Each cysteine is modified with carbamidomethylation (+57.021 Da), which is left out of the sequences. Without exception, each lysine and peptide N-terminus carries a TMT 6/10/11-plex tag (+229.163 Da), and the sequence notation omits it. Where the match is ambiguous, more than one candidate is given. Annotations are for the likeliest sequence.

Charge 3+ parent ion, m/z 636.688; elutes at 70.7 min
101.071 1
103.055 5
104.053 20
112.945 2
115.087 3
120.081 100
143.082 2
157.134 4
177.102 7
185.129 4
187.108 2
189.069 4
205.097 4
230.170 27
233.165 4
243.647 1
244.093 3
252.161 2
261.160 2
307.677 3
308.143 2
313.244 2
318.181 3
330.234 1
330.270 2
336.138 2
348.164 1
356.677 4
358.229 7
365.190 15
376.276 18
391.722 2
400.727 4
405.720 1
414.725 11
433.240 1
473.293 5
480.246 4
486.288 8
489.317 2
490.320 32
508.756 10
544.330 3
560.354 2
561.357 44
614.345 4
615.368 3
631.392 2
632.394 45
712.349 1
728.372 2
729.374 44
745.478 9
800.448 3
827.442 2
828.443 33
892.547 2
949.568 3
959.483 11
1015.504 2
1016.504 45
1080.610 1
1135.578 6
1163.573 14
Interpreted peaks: 376.276: y1 +K; 490.320: y2 +N; 561.357: y3 +A; 632.394: y4 +A; 745.478: y5 +L; 892.547: y6 +F; 949.568: y7 +G; 1080.610: y8 +M; 358.229: b1 +Q; 486.288: b2 +Q; 614.345: b3 +Q; 729.374: b4 +D; 828.443: b5 +V; 959.483: b6 +M; 1016.504: b7 +G; 1163.573: b8 +F; 473.293: y2-NH3; 544.330: y3-NH3; 615.368: y4-NH3; 712.349: b4-NH3; 330.234: a1; 800.448: a5; 1135.578: a8; 115.087: int AA-CO; 143.082: int AA; 157.134: int LA-CO; 177.102: int GF-CO; 185.129: int LA; 189.069: int MG; 205.097: int GF; 233.165: int FL-CO; 244.093: int QD; 261.160: int FL; 318.181: int GFL; 336.138: int MGF; 101.071: Q immonium; 104.053: M immonium; 120.081: F immonium; 230.170: whole tag
Top candidate: QQQDVMGFLAANK (confidence 0.99)
Modified residues: only the fixed ones | Theoretical neutral mass: 1907.0341 Da | Share of listed intensity explained: 86% | Bond coverage: 12 of 12 | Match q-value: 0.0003 | Source protein: SH3 domain-binding glutamic acid-rich-like protein 1 (SH3BGRL, A0A669F260) | Protein positions: 17-29 | Precursor neutral mass: 1907.042 Da | Order not shown by the fragments: none

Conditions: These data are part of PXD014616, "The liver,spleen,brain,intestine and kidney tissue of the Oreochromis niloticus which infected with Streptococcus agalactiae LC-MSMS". This sample is of Oreochromis niloticus niloticus origin. Sample conditions: fraction: 5. Cleaved with trypsin. Peptides were fragmented with HCD and the spectra were recorded on Q Exactive.